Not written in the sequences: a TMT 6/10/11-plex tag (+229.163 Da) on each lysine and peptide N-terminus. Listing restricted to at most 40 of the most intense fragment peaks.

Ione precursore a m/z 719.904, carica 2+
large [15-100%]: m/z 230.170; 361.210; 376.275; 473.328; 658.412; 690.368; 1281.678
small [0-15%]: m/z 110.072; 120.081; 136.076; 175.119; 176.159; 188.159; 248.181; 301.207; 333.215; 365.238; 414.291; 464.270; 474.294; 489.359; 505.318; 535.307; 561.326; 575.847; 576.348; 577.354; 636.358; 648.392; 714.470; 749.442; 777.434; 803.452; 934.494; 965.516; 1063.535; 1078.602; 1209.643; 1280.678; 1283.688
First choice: MLSEIMEK
Confidence: 99%
Lower-ranked matches: -
Modifications: only the fixed ones
Neutral mass: 1437.793 Da
Residues whose order the peaks leave open: none
Marked peaks: 230.170 intact tag, 333.215 a1, 361.210 b1, 376.275 y1, 474.294 b2, 505.318 y2, 561.326 b3, 636.358 y3, 690.368 b4, 749.442 y4, 803.452 b5, 934.494 b6, 965.516 y6, 1063.535 b7, 1078.602 y7

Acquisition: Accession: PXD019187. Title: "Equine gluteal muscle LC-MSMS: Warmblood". Sampled organism(s): Equus caballus. Enzyme used for proteolysis: trypsin. Tandem mass spectra were obtained on Q Exactive HF.